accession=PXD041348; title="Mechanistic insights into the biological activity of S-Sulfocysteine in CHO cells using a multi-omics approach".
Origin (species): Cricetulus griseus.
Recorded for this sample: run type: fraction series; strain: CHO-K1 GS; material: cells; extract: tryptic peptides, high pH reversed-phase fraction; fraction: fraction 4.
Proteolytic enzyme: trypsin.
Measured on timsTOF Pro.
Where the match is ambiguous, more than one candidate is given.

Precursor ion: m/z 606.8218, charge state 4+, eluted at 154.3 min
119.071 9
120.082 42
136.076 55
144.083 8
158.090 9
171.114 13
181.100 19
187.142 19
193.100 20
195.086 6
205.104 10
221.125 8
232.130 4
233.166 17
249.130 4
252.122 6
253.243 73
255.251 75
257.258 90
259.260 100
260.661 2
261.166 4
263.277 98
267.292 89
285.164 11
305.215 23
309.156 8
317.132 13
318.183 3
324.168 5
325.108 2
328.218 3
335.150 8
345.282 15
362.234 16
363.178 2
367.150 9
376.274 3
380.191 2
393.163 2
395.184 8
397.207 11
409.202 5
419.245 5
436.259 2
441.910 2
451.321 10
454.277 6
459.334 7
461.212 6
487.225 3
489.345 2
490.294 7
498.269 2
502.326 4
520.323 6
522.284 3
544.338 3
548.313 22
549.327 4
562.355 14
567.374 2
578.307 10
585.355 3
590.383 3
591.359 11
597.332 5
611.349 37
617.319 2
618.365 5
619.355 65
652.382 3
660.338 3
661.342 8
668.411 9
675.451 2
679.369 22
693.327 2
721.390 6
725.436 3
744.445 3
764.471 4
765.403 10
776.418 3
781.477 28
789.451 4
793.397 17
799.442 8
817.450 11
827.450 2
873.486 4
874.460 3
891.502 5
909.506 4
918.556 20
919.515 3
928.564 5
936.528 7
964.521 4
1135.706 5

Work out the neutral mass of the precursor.
2423.258 Da, where the mass equals 4 times (m/z − 1.00728).

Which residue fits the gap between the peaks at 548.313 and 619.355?
Taking the difference yields 71.042, in agreement with alanine (A), residue mass 71.037.

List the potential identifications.
[TMTpro]-GWAPTFIGYSMQGLC[Carbamidomethyl]K[TMTpro]
Match probability: 99%

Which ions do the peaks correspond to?
Imm-F: 120.082
Imm-Y: 136.076
tag ion: 305.215
internal FIG: 318.183
b1: 362.234
y1: 451.321
a2: 520.323
b2: 548.313
a3: 591.359
y2: 611.349
b3: 619.355
a5: 789.451
b5-H2O: 799.442
b5: 817.450
y5: 909.506
a6: 936.528
b6: 964.521

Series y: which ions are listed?
y1, y2 and y5.

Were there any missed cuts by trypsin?
Zero missed sites.